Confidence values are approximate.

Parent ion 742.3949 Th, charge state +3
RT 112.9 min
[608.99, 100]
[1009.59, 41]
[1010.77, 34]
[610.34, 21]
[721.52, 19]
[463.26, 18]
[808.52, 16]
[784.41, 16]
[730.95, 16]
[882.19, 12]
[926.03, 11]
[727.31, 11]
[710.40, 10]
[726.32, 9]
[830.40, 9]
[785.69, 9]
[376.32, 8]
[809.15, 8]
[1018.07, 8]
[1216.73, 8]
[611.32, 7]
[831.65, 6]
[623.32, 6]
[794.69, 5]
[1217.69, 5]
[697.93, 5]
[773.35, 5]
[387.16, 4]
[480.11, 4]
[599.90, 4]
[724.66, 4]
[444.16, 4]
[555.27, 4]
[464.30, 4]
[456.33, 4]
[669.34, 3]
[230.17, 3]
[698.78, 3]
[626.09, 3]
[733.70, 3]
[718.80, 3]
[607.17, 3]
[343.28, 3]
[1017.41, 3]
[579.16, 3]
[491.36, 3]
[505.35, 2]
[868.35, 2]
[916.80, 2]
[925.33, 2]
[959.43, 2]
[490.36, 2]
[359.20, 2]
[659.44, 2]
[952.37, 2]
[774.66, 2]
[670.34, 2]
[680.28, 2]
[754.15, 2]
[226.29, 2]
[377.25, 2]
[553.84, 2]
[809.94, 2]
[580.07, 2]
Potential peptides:
* (+229.16)-LIVNDPQPC(+57.02)EGYFSK(+229.16): 0.99
Modifications: a TMT 6/10/11-plex tag on the N-terminus, carbamidomethylation on C9 and a TMT 6/10/11-plex tag on K15 | Error: +1.1 ppm | Share of listed intensity explained: 60% | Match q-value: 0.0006 | Organism: Paratrimastix pyriformis | Termini: one end was not made by the enzyme | Order not shown by the fragments: P6-Q7, P8-C9
Peak labels: {"343.28": "b1", "359.20": "y1-NH3", "376.32": "y1", "377.25": "y1 iso1", "387.16": "y4^2", "456.33": "b2", "463.26": "y2", "464.30": "y2 iso1", "505.35": "b7^2", "555.27": "b3", "608.99": "y8^2", "610.34": "y3", "611.32": "y3 iso1", "669.34": "b4", "721.52": "y10^2", "727.31": "b11^2", "773.35": "y4", "784.41": "b5", "808.52": "b12^2", "830.40": "y5", "882.19": "b13^2", "959.43": "y6", "1009.59": "b7"}

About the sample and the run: organism=Paratrimastix pyriformis. Recorded for this sample: material: cells; tmt channels: differential centrifugation subcellular fractions (LOPIT). Digestion: trypsin. MS2 spectra: CID, acquired on Orbitrap Fusion. MS2 resolution: low (0.5 m/z tolerance).